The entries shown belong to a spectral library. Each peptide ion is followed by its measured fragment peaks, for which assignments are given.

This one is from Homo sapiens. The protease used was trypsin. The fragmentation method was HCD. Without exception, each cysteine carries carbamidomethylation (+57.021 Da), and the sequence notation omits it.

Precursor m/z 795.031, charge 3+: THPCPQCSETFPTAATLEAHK
Mz:101.071; rel:58; assignment:Imm-Q
Mz:110.072; rel:106; assignment:Imm-H
Mz:120.081; rel:462; assignment:Imm-F
Mz:129.066; rel:57
Mz:129.102; rel:59; assignment:y1-H2O
Mz:146.063; rel:34
Mz:146.092; rel:37
Mz:176.020; rel:32
Mz:178.053; rel:88
Mz:195.088; rel:59
Mz:199.108; rel:35; assignment:internal PT
Mz:203.019; rel:114
Mz:210.026; rel:32
Mz:222.087; rel:32
Mz:239.114; rel:289; assignment:b2
Mz:240.097; rel:150
Mz:257.124; rel:99
Mz:258.091; rel:37; assignment:internal PC
Mz:304.282; rel:62
Mz:341.182; rel:33; assignment:y6-NH3^2
Mz:404.227; rel:231
Mz:417.180; rel:60
Mz:455.189; rel:31
Mz:484.252; rel:55; assignment:y4
Mz:496.198; rel:71; assignment:b4
Mz:510.778; rel:81; assignment:y10-H2O^2
Mz:519.782; rel:561; assignment:y10^2
Mz:533.278; rel:34
Mz:540.206; rel:72; assignment:b9-H2O^2
Mz:549.211; rel:80; assignment:b9^2
Mz:584.638; rel:154
Mz:590.729; rel:241; assignment:b10-H2O^2
Mz:593.315; rel:94; assignment:y11^2
Mz:597.335; rel:63; assignment:y5
Mz:599.734; rel:180; assignment:b10^2
Mz:664.263; rel:88; assignment:b11-H2O^2
Mz:698.383; rel:114; assignment:y6
Mz:710.395; rel:79
Mz:721.308; rel:119; assignment:b6
Mz:765.847; rel:36
Mz:769.422; rel:149; assignment:y7
Mz:783.357; rel:33
Mz:789.029; rel:35; assignment:prec-H2O^3
Mz:807.446; rel:295
Mz:840.459; rel:136; assignment:y8
Mz:843.854; rel:31
Mz:850.223; rel:57
Mz:850.420; rel:35
Mz:876.454; rel:36
Mz:881.337; rel:76; assignment:b7
Mz:892.452; rel:65
Mz:941.506; rel:179; assignment:y9
Mz:944.448; rel:73; assignment:y17^2
Mz:1012.515; rel:31
Mz:1020.548; rel:117; assignment:y10-H2O
Mz:1038.558; rel:999; assignment:y10
Mz:1072.991; rel:143; assignment:y19^2
Mz:1097.412; rel:113; assignment:b9
Mz:1180.451; rel:199; assignment:b10-H2O
Mz:1185.625; rel:88; assignment:y11
Mz:1198.460; rel:186; assignment:b10
Mz:1286.668; rel:34; assignment:y12
Mz:1327.514; rel:100; assignment:b11-H2O
Mz:1345.530; rel:224; assignment:b11
Confidence in the match: confident, 99%

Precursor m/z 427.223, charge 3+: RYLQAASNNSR
Mz:101.071; rel:115; assignment:Imm-Q
Mz:110.072; rel:31
Mz:112.087; rel:12; assignment:Imm-R-NH3
Mz:115.087; rel:18; assignment:internal AA-CO
Mz:129.066; rel:53
Mz:131.082; rel:18; assignment:internal AS-CO
Mz:143.081; rel:18; assignment:internal AA
Mz:159.076; rel:25; assignment:internal AS
Mz:175.119; rel:50; assignment:y1
Mz:202.082; rel:39; assignment:internal SN
Mz:203.134; rel:34
Mz:210.956; rel:20
Mz:210.962; rel:57
Mz:262.151; rel:50; assignment:y2
Mz:267.163; rel:52
Mz:272.111; rel:27
Mz:280.624; rel:19; assignment:y5-NH3^2
Mz:281.160; rel:204; assignment:b4^2
Mz:289.137; rel:37; assignment:y5^2
Mz:294.168; rel:15
Mz:315.650; rel:29; assignment:y6-H2O^2
Mz:316.678; rel:54; assignment:b5^2
Mz:320.171; rel:124; assignment:b2
Mz:342.141; rel:16
Mz:351.169; rel:15; assignment:y7-H2O^2
Mz:359.166; rel:27; assignment:y3-NH3
Mz:376.193; rel:119; assignment:y3
Mz:395.714; rel:15; assignment:b7^2
Mz:405.260; rel:59; assignment:a3
Mz:409.866; rel:25
Mz:415.198; rel:13; assignment:y8-H2O^2
Mz:415.542; rel:19
Mz:421.217; rel:14; assignment:prec-H2O^3
Mz:433.255; rel:340; assignment:b3
Mz:450.281; rel:263
Mz:456.182; rel:25
Mz:473.209; rel:33; assignment:y4-NH3
Mz:490.236; rel:235; assignment:y4
Mz:501.205; rel:11
Mz:533.318; rel:50; assignment:a4
Mz:542.230; rel:19
Mz:544.287; rel:30; assignment:b4-NH3
Mz:559.258; rel:33; assignment:y5-H2O
Mz:560.241; rel:89; assignment:y5-NH3
Mz:561.314; rel:523; assignment:b4
Mz:577.268; rel:999; assignment:y5
Mz:587.252; rel:28
Mz:587.329; rel:34
Mz:604.356; rel:186; assignment:a5
Mz:613.268; rel:24
Mz:615.324; rel:74; assignment:b5-NH3
Mz:630.294; rel:82; assignment:y6-H2O
Mz:631.274; rel:26; assignment:y6-NH3
Mz:632.351; rel:650; assignment:b5
Mz:648.305; rel:326; assignment:y6
Mz:658.367; rel:15
Mz:675.393; rel:46; assignment:a6
Mz:684.304; rel:12
Mz:686.361; rel:35; assignment:b6-NH3
Mz:701.331; rel:63; assignment:y7-H2O
Mz:702.316; rel:17; assignment:y7-NH3
Mz:703.388; rel:95; assignment:b6
Mz:719.342; rel:239; assignment:y7
Mz:790.419; rel:12; assignment:b7
Confidence in the match: confident, 99%

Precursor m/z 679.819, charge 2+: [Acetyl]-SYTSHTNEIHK
Mz:110.071; rel:769; assignment:Imm-H
Mz:129.102; rel:115; assignment:y1-H2O
Mz:130.086; rel:53; assignment:y1-NH3
Mz:136.075; rel:91; assignment:Imm-Y
Mz:147.112; rel:187; assignment:y1
Mz:156.076; rel:77
Mz:223.109; rel:73
Mz:239.113; rel:87; assignment:internal HT
Mz:247.107; rel:181
Mz:265.118; rel:592; assignment:a2
Mz:266.161; rel:113; assignment:y2-H2O
Mz:275.102; rel:177; assignment:b2-H2O
Mz:284.170; rel:512; assignment:y2
Mz:293.112; rel:300; assignment:b2
Mz:376.151; rel:92; assignment:b3-H2O
Mz:386.211; rel:73
Mz:394.165; rel:51
Mz:397.255; rel:84; assignment:y3
Mz:439.234; rel:133
Mz:439.727; rel:136; assignment:y7^2
Mz:461.226; rel:49
Mz:474.235; rel:55; assignment:y8-H2O^2
Mz:483.240; rel:187; assignment:y8^2
Mz:524.756; rel:48; assignment:y9-H2O^2
Mz:533.765; rel:187; assignment:y9^2
Mz:554.768; rel:68
Mz:590.259; rel:50
Mz:592.759; rel:61
Mz:595.280; rel:70
Mz:602.269; rel:76
Mz:606.762; rel:81; assignment:b10^2
Mz:611.798; rel:89
Mz:615.292; rel:101; assignment:y10^2
Mz:615.772; rel:84
Mz:616.267; rel:131
Mz:618.248; rel:87; assignment:b5
Mz:640.337; rel:82; assignment:y5
Mz:650.314; rel:49
Mz:652.787; rel:57
Mz:657.808; rel:53
Mz:658.320; rel:68
Mz:658.814; rel:111
Mz:661.808; rel:286
Mz:662.795; rel:104
Mz:670.814; rel:971; assignment:prec-H2O^2
Mz:671.314; rel:999; assignment:prec-H2O^2 iso1
Mz:741.387; rel:312; assignment:y6
Mz:742.381; rel:118
Mz:860.422; rel:51
Mz:865.163; rel:46
Mz:877.466; rel:71
Mz:878.445; rel:248; assignment:y7
Mz:944.365; rel:54; assignment:b8-H2O
Mz:962.380; rel:351; assignment:b8
Mz:965.476; rel:317; assignment:y8
Mz:1047.457; rel:55
Mz:1048.497; rel:49
Mz:1057.459; rel:105; assignment:b9-H2O
Mz:1058.482; rel:59
Mz:1066.525; rel:422; assignment:y9
Mz:1075.466; rel:366; assignment:b9
Mz:1121.513; rel:62
Mz:1178.824; rel:48
Mz:1213.504; rel:49
Confidence in the match: confident, 99%